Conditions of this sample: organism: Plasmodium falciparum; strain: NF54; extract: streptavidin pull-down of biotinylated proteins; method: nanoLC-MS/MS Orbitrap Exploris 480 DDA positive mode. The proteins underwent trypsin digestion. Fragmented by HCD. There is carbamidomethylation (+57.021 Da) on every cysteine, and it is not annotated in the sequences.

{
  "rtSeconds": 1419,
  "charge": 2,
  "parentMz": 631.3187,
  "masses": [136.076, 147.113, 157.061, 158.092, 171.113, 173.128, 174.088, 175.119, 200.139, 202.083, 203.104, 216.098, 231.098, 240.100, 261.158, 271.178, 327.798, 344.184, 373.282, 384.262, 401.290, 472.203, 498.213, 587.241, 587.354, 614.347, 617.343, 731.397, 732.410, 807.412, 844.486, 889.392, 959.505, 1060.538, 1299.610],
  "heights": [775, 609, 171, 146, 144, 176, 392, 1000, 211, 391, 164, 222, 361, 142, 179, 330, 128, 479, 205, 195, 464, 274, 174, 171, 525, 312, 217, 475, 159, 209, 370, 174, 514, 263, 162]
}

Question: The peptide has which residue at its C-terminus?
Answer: Lysine, written K.

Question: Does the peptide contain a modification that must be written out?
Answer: Nope.

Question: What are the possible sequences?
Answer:
  NSTDINDEIIK | 0.99

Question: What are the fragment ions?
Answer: 147.113 y1 | 174.088 a2 | 202.083 b2 | 373.282 y3 | 472.203 internal INDE | 617.343 y5 | 731.397 y6 | 844.486 y7 | 959.505 y8 | 1060.538 y9

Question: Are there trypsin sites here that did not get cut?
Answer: No.

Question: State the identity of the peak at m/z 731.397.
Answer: Ion y6 is the peak at m/z 731.397: the last 6 residues (NDEIIK), charge 1+.

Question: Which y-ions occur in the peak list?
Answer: y1, y3, y5, y6, y7, y8 and y9.